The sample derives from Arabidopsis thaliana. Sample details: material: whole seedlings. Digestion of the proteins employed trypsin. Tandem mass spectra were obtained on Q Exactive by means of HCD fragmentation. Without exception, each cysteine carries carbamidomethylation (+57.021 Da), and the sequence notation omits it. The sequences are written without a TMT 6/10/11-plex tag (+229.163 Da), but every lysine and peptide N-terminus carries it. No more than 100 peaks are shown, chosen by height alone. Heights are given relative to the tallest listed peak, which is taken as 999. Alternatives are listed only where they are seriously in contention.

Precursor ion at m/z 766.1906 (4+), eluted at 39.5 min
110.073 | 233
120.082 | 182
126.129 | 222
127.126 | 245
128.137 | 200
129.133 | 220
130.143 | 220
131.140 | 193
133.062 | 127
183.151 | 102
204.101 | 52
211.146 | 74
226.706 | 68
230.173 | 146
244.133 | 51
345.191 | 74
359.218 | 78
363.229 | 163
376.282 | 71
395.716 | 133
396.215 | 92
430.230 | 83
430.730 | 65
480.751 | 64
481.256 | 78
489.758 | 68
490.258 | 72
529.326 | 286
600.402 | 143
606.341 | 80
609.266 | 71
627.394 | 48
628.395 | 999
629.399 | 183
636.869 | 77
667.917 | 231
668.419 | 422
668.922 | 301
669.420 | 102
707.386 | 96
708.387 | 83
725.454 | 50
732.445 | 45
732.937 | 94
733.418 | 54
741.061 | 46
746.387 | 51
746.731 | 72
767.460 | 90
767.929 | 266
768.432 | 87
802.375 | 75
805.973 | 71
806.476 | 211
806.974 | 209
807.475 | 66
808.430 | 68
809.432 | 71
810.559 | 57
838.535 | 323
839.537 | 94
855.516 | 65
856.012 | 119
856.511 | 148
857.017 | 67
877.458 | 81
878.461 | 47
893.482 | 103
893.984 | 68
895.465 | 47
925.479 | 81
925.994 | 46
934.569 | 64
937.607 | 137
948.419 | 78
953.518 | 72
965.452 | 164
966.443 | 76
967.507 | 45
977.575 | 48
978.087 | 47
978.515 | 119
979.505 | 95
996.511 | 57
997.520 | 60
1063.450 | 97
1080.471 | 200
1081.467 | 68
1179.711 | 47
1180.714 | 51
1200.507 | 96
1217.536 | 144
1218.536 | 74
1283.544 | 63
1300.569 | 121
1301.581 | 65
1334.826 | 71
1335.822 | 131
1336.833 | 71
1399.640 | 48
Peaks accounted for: [(376.282, "y1"), (1334.826, "y7"), (667.917, "y7++"), (732.445, "y8++"), (805.973, "y9++"), (855.516, "y10++"), (606.341, "b4"), (707.386, "b5"), (808.430, "b6"), (895.465, "b7"), (996.511, "b8"), (877.458, "b7-H2O"), (978.515, "b8-H2O"), (120.082, "imm. F"), (230.173, "whole tag"), (126.129, "tag reporter"), (127.126, "tag reporter"), (128.137, "tag reporter"), (129.133, "tag reporter"), (130.143, "tag reporter"), (131.140, "tag reporter"), (708.387, "b5 M+1"), (809.432, "b6 M+1"), (856.012, "y10++ M+1"), (856.511, "y10++ M+2"), (857.017, "y10++ M+3"), (878.461, "b7-H2O M+1"), (979.505, "b8-H2O M+1"), (997.520, "b8 M+1")]
First choice: SSTTTTSTLSGVVFEPFEEVKK
Match confidence: fairly confident, 90%
PTMs: only the fixed ones; Chemical formula: C129[13C]12H228N27[15N]3O44; Bonds covered: 10 of 21; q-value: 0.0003; Precursor neutral mass: 3060.733 Da; Residues whose order the peaks leave open: S1-T4, L9-V12, P16-K21